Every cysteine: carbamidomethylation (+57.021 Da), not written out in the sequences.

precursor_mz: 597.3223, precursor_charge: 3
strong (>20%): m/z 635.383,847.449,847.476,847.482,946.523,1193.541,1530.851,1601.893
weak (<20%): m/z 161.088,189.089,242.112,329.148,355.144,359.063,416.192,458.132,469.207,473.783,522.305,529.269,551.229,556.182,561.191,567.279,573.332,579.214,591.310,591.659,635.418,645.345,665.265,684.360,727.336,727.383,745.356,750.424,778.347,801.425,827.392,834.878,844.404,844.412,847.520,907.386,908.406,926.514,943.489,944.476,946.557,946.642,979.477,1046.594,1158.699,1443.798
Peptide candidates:
1) STASGNNLVVPDLPLHR, 99%
Calculated monoisotopic mass: 1788.9482 Da
Precursor mass error: -1.8 ppm
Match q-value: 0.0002
Species: Fasciola hepatica
Precursor neutral mass: 1788.945 Da
Interpreted peaks: {"y7": 847.476, "y15": 1601.893, "y14": 1530.851, "y8": 946.557, "y4": 522.305, "b8": 745.356, "y6": 750.424, "b10": 943.489, "parent-H2O+++": 591.310, "y13": 1443.798, "b8-H2O": 727.336, "b9-NH3": 827.392, "b2": 189.089, "b3-H2O": 242.112, "parent-NH3+++": 591.659, "y8++": 473.783, "b4-H2O": 329.148, "b9": 844.412, "y10": 1158.699}

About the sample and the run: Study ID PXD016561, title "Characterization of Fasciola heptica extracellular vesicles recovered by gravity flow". This sample is of Fasciola hepatica origin. Experimental condition: material: extracellular vesicles from excretory-secretory products; time: adult stage, 5 h culture; extract: gravity flow dialysis isolation. Protease: trypsin.